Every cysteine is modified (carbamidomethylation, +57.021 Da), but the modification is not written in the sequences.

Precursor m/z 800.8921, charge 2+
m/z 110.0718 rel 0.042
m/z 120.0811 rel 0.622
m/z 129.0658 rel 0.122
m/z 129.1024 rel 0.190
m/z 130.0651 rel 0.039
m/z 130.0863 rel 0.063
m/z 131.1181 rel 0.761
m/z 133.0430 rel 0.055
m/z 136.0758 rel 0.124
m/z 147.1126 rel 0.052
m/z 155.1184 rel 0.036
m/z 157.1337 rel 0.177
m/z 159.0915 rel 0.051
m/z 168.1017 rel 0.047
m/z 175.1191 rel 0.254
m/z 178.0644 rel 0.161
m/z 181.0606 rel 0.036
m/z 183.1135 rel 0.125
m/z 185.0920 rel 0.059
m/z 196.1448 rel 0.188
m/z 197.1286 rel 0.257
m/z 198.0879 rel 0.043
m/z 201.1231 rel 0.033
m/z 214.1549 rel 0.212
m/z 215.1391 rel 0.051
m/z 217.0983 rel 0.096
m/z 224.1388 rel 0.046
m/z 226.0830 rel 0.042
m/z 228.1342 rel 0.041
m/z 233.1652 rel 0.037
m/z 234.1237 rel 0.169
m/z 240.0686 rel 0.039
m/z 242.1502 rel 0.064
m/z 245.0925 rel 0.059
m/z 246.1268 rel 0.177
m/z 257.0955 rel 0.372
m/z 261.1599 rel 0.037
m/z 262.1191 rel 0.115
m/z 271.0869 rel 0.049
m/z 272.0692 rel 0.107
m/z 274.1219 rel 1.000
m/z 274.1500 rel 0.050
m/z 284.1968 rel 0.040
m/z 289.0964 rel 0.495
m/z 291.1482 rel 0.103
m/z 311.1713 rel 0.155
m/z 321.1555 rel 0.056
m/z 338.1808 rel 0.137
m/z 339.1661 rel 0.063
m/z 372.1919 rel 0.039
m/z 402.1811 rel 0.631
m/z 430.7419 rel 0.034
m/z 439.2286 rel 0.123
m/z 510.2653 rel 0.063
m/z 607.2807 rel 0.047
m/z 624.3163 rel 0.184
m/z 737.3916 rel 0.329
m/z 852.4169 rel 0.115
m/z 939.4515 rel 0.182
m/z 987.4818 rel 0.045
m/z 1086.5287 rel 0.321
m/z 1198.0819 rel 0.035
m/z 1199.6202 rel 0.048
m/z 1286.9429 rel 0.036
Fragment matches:
b2 274.1219
b3 402.1811
imm(F) 120.0811
internal CQ 289.0964
y6 737.3916
y9 1086.5287
y1 175.1191
internal QI-CO 214.1549
y5 624.3163
y8 939.4515
a2 246.1268
y2 338.1808
imm(Y) 136.0758
y3 439.2286
y7 852.4169
internal QI 242.1502
y4 510.2653
y2-NH3 321.1555
imm(C(cam)) 133.0430
y10 1199.6202
y5-NH3 607.2807
internal LN 228.1342
internal IF 261.1599
internal IF-CO 233.1652
Leading candidate: LCQIFSDLNATYR
Probability: 0.99
Explained intensity: 56%
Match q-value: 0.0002
From protein: U2 snRNP-associated SURP motif-containing protein (U2SURP, O15042)
Position in protein: 623-635
Organism: Homo sapiens
Order not shown by the fragments: L1-C2

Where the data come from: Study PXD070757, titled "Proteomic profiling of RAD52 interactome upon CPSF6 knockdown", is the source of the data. Taxonomy: Homo sapiens. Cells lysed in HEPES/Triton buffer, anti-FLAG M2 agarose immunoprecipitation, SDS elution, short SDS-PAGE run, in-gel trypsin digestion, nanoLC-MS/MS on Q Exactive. Experimental condition: strain: HEK293T; material: cells; genotype: control shRNA; treatment: RAD52-FLAG bait; extract: anti-FLAG immunoprecipitation. Protease used: trypsin. Instrument: Q Exactive (fragmentation by HCD).